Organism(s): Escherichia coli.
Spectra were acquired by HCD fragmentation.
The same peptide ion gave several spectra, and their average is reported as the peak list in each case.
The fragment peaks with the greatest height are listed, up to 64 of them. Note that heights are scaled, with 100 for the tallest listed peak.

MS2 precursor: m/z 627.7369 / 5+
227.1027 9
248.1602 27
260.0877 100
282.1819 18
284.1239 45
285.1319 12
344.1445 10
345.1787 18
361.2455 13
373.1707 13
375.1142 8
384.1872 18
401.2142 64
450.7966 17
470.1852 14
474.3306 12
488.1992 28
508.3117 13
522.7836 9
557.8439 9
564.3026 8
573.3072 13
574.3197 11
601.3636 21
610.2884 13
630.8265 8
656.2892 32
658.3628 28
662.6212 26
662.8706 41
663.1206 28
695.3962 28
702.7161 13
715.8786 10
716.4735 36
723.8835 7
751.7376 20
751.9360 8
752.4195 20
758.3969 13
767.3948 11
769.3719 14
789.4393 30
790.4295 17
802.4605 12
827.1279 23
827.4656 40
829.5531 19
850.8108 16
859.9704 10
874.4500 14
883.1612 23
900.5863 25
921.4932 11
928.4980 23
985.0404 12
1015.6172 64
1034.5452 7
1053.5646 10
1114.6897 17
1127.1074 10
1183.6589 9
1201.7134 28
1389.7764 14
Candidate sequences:
  SGDIDPAIIFHLHDTLGMSVDAINKLLTK (almost certain, 99%)
PTMs: none; Molecular formula: C140H228N36O43S; Calculated mass: 3133.6482 Da; Protein: Acetate kinase (ackA, P0A6A3); Residues whose order the peaks leave open: S1-D3, G17-M18, N24-K25, T28-K29
Explained peaks:
227.1027 9 ?
248.1602 27 y2
260.0877 100 b3
282.1819 18 internal PAI
284.1239 45 internal DPA
285.1319 12 internal FH
344.1445 10 internal DID
345.1787 18 a4
361.2455 13 y3
373.1707 13 b4
375.1142 8 ?
384.1872 18 ?
401.2142 64 ?
450.7966 17 y8++
470.1852 14 b5-H2O
474.3306 12 y4
488.1992 28 b5
508.3117 13 y9++
522.7836 9 ?
557.8439 9 y10++
564.3026 8 ?
573.3072 13 ?
574.3197 11 ?
601.3636 21 y11++
610.2884 13 ?
630.8265 8 ?
656.2892 32 b7
658.3628 28 y12-NH3++
662.6212 26 ?
662.8706 41 ?
663.1206 28 ?
695.3962 28 y13++
702.7161 13 y19+++
715.8786 10 ?
716.4735 36 y6
723.8835 7 ?
751.7376 20 y20+++
751.9360 8 y14++
752.4195 20 ?
758.3969 13 ?
767.3948 11 ?
769.3719 14 b8
789.4393 30 y21+++
790.4295 17 ?
802.4605 12 y15++
827.1279 23 y22+++
827.4656 40 y22+++ isotope
829.5531 19 y7
850.8108 16 y23+++
859.9704 10 y16++
874.4500 14 ?
883.1612 23 y24+++
900.5863 25 y8
921.4932 11 y25+++
928.4980 23 y17++
985.0404 12 y18++
1015.6172 64 y9
1034.5452 7 ?
1053.5646 10 y19++
1114.6897 17 y10
1127.1074 10 y20++
1183.6589 9 y21++
1201.7134 28 y11
1389.7764 14 y13